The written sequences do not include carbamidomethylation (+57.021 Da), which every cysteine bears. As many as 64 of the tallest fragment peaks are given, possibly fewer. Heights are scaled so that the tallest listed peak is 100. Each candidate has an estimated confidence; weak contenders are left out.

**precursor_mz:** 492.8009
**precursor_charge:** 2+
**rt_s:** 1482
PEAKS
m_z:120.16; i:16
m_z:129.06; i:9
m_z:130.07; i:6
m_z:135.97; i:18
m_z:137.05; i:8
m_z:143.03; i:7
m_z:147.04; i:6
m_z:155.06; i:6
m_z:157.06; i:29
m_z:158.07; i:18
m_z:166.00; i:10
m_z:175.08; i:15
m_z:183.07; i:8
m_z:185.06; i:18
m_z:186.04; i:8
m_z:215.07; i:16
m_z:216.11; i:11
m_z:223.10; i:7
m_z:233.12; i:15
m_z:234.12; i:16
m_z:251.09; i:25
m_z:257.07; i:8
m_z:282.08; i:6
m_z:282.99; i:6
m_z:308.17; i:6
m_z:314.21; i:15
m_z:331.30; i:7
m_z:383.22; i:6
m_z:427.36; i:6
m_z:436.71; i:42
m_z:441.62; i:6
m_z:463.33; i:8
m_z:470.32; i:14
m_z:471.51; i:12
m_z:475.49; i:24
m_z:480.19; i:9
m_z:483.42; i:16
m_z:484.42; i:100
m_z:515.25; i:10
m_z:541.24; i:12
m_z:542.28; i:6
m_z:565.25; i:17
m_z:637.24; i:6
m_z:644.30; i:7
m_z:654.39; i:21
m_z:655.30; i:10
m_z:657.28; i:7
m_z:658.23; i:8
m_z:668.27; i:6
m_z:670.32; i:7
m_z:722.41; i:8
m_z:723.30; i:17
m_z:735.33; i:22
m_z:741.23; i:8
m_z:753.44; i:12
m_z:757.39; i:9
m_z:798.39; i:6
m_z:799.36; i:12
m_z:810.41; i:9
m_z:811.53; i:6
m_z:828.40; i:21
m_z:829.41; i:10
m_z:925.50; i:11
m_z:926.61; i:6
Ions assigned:
  175.08 y1
  331.30 y3
  515.25 y5
  644.30 y6
  757.39 y7
  828.40 y8
  470.32 b4
  541.24 b5
  654.39 b6
  753.44 b7
  810.41 b8
  157.06 y1-H2O
  215.07 y2-NH3
  735.33 b7-H2O
  129.06 a1
  655.30 b6 13C
  829.41 y8 13C
Call: RAIEAIVGR
P(correct): 99%
Elemental formula: C42H77N15O12; Calculated monoisotopic mass: 983.5876 Da; Precursor mass error: -0.4 ppm; Bond coverage: 8 of 8; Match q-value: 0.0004; Protein: [NU+] prion formation protein 1 (NEW1, Q08972); Taxon: Saccharomyces cerevisiae; Precursor neutral mass: 983.587 Da

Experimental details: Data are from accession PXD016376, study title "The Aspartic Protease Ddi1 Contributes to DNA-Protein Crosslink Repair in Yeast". The sample material stems from Saccharomyces cerevisiae. The study asks whether the conserved aspartic protease Ddi1 helps repair DNA-protein crosslinks in budding yeast. Chromatin from yeast lacking WSS1 and DDI1, complemented with either wild-type DDI1 or the protease-dead ddi1-D220A and treated with hydroxyurea, was compared by SILAC proteomics. Experimental condition: material: chromatin fraction. The enzyme used for digestion was trypsin. MS/MS on Orbitrap Fusion, fragmentation by HCD. Fragment masses are of low resolution, good to about 0.5 m/z.